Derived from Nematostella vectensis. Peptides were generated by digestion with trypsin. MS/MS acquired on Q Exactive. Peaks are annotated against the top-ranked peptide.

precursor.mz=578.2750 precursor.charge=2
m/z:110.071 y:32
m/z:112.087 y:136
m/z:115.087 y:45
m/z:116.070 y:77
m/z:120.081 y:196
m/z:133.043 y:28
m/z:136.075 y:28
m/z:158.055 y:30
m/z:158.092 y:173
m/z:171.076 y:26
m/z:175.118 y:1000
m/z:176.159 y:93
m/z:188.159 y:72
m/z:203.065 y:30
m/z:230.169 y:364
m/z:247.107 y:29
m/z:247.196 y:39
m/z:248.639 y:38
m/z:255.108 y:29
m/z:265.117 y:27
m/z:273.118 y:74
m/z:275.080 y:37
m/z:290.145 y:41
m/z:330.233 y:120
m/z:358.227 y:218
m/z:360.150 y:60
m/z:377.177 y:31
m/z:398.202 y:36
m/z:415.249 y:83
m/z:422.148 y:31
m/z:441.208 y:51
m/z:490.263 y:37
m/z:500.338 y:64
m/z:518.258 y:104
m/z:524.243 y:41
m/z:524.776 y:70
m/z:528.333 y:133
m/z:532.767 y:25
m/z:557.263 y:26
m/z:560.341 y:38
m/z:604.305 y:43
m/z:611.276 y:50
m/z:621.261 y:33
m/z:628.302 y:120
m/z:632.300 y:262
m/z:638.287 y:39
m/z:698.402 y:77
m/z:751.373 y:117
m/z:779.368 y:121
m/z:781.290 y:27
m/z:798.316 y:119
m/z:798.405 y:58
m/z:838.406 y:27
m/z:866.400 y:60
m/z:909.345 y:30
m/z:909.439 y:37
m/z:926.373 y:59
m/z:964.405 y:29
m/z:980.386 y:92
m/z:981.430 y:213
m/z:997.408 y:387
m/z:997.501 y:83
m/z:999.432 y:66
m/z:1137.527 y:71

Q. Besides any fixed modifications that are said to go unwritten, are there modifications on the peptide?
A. Modified: yes (a TMT 6/10/11-plex tag on the N-terminus and carbamidomethylation on C2).

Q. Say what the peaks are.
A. 175.118 [y_1+ +R], 290.145 [y_2+ +D], 377.177 [y_3+ +S], 524.243 [y_4+ +F], 638.287 [y_5+ +N], 798.316 [y_6+ +C[+57.0215]], 358.227 [b_1+ +[+229.1629]-Q], 518.258 [b_2+ +C[+57.0215]], 632.300 [b_3+ +N], 779.368 [b_4+ +F], 866.400 [b_5+ +S], 981.430 [b_6+ +D], 158.092 [y_1-NH3+], 273.118 [y_2-NH3+], 360.150 [y_3-NH3+], 621.261 [y_5-NH3+], 781.290 [y_6-NH3+], 964.405 [b_6-NH3+], 330.233 [a_1+], 490.263 [a_2+], 604.305 [a_3+], 751.373 [a_4+], 838.406 [a_5+], 203.065 [SD internal], 275.080 [C[+57.0215]N internal], 422.148 [C[+57.0215]NF internal], 112.087 [immonium R-NH3], 120.081 [immonium F], 133.043 [immonium C(cam)], 230.169 [whole tag]

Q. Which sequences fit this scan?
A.
- [+229.1629]-QC[+57.0215]NFSDR (99%)

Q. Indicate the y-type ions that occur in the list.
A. y1, y2, y3, y4, y5 and y6.